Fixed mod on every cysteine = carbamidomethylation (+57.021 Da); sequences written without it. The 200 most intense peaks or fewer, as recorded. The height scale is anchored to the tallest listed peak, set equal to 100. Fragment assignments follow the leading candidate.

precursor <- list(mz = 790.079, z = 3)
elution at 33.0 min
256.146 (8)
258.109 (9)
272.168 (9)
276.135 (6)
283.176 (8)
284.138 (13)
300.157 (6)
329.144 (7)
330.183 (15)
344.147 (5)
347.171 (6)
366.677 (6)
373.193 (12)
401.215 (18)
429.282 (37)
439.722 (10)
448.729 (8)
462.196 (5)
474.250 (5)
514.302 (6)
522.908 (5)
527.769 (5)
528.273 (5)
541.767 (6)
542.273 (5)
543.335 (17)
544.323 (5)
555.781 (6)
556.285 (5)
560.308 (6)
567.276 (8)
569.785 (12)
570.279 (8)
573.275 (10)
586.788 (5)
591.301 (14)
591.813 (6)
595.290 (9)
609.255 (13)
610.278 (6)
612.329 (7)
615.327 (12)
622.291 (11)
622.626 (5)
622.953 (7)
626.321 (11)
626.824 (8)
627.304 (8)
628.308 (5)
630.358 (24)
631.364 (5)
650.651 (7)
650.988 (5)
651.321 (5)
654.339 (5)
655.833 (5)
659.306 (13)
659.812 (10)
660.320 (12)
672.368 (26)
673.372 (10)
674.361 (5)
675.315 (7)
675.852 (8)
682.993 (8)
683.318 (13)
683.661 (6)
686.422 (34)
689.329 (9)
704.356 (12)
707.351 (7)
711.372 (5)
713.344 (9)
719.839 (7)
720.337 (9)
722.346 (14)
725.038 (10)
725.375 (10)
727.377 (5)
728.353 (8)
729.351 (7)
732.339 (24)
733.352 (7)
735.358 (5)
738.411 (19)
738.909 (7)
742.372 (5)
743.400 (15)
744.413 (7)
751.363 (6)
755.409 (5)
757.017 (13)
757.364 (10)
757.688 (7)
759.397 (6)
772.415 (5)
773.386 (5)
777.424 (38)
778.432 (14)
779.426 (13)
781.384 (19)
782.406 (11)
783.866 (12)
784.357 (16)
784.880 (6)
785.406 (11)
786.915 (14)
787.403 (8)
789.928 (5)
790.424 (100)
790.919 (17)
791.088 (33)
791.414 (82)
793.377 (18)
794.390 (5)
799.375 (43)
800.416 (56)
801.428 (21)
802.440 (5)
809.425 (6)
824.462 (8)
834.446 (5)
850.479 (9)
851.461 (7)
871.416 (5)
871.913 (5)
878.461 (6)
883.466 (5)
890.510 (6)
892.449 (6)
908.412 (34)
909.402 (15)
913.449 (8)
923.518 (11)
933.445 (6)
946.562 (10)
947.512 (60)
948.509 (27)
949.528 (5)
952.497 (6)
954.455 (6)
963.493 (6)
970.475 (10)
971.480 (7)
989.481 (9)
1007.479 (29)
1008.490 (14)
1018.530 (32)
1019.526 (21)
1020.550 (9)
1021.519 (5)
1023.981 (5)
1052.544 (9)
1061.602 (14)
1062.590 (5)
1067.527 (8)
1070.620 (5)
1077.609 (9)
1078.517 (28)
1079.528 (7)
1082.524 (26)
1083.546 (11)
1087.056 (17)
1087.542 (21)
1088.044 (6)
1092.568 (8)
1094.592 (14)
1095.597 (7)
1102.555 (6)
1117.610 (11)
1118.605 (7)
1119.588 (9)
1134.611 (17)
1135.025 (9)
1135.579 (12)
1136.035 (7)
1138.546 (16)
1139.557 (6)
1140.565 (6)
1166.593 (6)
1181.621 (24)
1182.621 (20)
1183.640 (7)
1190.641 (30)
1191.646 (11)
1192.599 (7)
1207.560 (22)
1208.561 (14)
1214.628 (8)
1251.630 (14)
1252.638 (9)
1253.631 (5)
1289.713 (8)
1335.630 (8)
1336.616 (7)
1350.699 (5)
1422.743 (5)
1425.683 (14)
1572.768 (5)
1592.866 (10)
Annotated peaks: y(3) +PER (401.22), y(4) +L (514.30), y(6) +GT (672.37), y(7) +A (743.40), y(8) +G (800.42), y(9) +F (947.51), y(9)++ (474.25), y(10) +A (1018.53), y(11) +V (1117.61), y(21)++ (1092.57), b(3) +ALD (300.16), b(8) (913.45), b(9) +G (970.48), b(10) +P (1067.53), b(11) +A (1138.55), b(11)++ (569.79), b(12) +L (1251.63), b(12)++ (626.32), b(13) +V (1350.70), b(13)++ (675.85), b(14)++ +A (711.37), y(8)-H2O (782.41), y(21)-H2O++ (1083.55), internal AFG (276.14), internal LDD (344.15), internal AFGA (347.17), b(12)++ 13C (626.82), y(6) 13C (673.37), y(9) 13C (948.51), b(9) 13C (971.48), y(10) 13C (1019.53), y(11) 13C (1118.61), b(11) 13C (1139.56), b(11) 13C2 (1140.57), b(12) 13C (1252.64), b(12) 13C2 (1253.63)
Rank 1: ALDDKPWSGPALVAFGAGTLPER
Posterior probability: 99%
Mods: none; Molecular formula: C108H166N28O32; Calculated monoisotopic mass: 2367.2223 Da; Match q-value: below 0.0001; Protein match: PAH (pah, Q9FDC3); Location: 362-384; Species: Myxococcus xanthus
Probably mixed in: HVTGEAHPPDYPHQPSNISFGIFSPLTGR [z=4] - y(6) (630.36), b(7) (732.34), y(7) (777.42), y(8) (890.51)

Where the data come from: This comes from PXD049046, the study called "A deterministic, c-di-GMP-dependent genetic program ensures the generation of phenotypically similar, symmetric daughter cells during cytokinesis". Origin (species): Myxococcus xanthus. Sample conditions: material: cells; treatment: biotin 100 µM and cephalexin 35 µg/ml; time: 4 h; medium: 1% CTT liquid medium; extract: streptavidin enrichment of biotinylated proteins, on-bead tryptic digest. The digestion used trypsin. The fragmentation method was HCD, and the measurements were made on Orbitrap Exploris 480.